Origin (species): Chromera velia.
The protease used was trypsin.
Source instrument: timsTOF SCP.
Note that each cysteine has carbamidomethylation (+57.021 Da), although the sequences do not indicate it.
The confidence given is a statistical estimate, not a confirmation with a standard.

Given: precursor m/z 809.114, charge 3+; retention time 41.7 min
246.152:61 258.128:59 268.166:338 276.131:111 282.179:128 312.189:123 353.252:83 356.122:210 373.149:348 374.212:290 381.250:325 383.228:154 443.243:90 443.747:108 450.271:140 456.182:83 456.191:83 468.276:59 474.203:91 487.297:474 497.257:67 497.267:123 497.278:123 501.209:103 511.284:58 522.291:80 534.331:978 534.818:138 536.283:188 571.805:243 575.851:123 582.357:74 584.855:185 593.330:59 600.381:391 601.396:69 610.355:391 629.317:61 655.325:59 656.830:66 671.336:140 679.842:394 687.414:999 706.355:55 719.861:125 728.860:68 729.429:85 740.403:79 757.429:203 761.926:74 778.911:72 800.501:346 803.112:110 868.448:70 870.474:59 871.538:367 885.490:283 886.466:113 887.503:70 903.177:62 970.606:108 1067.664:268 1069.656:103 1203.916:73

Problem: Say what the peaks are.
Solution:
m/z 687.41: y(6)
m/z 534.33: y(10)²⁺
m/z 487.30: y(4)
m/z 600.38: y(5)
m/z 610.36: b(6)
m/z 871.54: y(8)
m/z 373.15: int. WAD
m/z 800.50: y(7)
m/z 268.17: int. PVA
m/z 381.25: int. PVAL
m/z 374.21: y(3)
m/z 885.49: b(8)
m/z 1067.66: y(10)
m/z 757.43: b(7)
m/z 584.86: y(11)²⁺
m/z 383.23: b(4)
m/z 282.18: int. PIA
m/z 312.19: b(3)
m/z 497.27: b(5)
m/z 575.85: y(11)-H2O²⁺
m/z 276.13: int. FQ
m/z 803.11: precursor-H2O³⁺
m/z 970.61: y(9)
m/z 501.21: int. QWAD
m/z 729.43: a(7)
m/z 740.40: b(7)-NH3
m/z 582.36: a(6)
m/z 761.93: y(14)-H2O²⁺
m/z 868.45: b(8)-NH3
m/z 246.15: y(2)
m/z 593.33: b(6)-NH3

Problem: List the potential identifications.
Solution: TPIANLFQWADTPVALSILQAR
P(correct): 0.99

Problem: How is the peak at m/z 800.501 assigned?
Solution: Peak m/z 800.501 -> y(7): the last 7 residues (LSILQAR), charge 1+.